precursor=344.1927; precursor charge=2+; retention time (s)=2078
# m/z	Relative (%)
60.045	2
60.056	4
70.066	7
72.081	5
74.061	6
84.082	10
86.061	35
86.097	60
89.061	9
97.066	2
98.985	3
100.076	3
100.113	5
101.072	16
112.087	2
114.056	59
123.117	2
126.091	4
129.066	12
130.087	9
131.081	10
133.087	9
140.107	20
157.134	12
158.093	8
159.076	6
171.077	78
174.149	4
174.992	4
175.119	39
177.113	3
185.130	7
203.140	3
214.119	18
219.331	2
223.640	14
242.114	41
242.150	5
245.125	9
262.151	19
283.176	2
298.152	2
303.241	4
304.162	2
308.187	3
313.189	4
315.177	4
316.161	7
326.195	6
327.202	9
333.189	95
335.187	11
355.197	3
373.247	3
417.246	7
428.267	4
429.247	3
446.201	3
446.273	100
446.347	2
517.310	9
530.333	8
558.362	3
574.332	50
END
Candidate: (ac)-AGAIASR
Probability correct: 0.50
Not ruled out: (ac)-AGALASR - 0.50
The I/L forms fit the peaks equally well.
What each peak is (top candidate):
60.05	immonium S
86.06	a1+
86.10	immonium L/I
101.07	internal-GA-CO
112.09	immonium R-NH3
114.06	b1+
129.07	internal-GA
131.08	internal-AS-CO
157.13	internal-AI-CO
158.09	y1-NH3+
159.08	internal-AS
171.08	b2+
175.12	y1+
185.13	internal-AI
214.12	a3+
223.64	y4++
242.11	b3+
242.15	internal-GAI
245.13	y2-NH3+
262.15	y2+
313.19	internal-GAIA
315.18	y3-H2O+
316.16	y3-NH3+
327.20	a4+
333.19	y3+
335.19	p-H2O++
355.20	b4+
428.27	y4-H2O+
429.25	y4-NH3+
446.27	y4+
517.31	y5+
574.33	y6+

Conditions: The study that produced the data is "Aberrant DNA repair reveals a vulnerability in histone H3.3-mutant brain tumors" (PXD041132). Derived from Homo sapiens. Sample details: strain: U2OS; material: cells (histone gel bands from total extract). Digestion of the proteins employed trypsin. Instrument = Q Exactive HF; fragmentation = HCD.